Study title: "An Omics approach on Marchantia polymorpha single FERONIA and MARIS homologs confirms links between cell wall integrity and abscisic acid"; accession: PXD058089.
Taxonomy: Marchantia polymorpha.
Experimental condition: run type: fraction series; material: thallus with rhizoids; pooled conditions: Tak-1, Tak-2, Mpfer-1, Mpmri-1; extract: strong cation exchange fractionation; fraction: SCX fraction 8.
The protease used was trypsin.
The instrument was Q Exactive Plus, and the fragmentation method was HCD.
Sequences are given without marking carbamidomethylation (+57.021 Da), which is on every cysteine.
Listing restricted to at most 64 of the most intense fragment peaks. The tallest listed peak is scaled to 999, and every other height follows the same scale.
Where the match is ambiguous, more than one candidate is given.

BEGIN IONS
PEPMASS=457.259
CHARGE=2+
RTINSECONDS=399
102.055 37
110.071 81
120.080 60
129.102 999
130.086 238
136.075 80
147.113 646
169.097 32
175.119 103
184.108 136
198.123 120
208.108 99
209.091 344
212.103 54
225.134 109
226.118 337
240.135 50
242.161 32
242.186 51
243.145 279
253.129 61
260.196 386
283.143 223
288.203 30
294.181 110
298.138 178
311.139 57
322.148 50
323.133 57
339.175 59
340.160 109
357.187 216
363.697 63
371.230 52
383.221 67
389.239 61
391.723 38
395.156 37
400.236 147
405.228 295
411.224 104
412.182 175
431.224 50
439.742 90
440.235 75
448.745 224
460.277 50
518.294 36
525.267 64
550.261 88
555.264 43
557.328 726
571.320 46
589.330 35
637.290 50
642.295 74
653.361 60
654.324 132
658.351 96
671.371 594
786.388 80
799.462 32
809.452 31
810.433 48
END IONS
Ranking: {"NKNPAEIK": "high, 99%"}
Modified residues: none
Elemental formula: C39H68N12O13
Bonds covered: 7 of 7
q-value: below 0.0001
Neutral mass: 912.503 Da
Marked peaks: 102.06: Imm-E | 129.10: y1-H2O | 130.09: y1-NH3 | 147.11: y1 | 169.10: internal PA | 184.11: internal NP-CO | 212.10: internal NP | 225.13: b2-H2O | 226.12: b2-NH3 | 242.19: y2-H2O | 243.15: b2 | 260.20: y2 | 298.14: internal PAE | 339.18: b3-H2O | 340.16: b3-NH3 | 357.19: b3 | 371.23: y3-H2O | 389.24: y3 | 391.72: y7-NH3²⁺ | 400.24: y7²⁺ | 411.22: internal PAEI | 412.18: internal NPAE | 448.75: precursor-NH3²⁺ | 460.28: y4 | 557.33: y5 | 637.29: b6-NH3 | 653.36: y6-H2O | 654.32: b6 | 671.37: y6 | 799.46: y7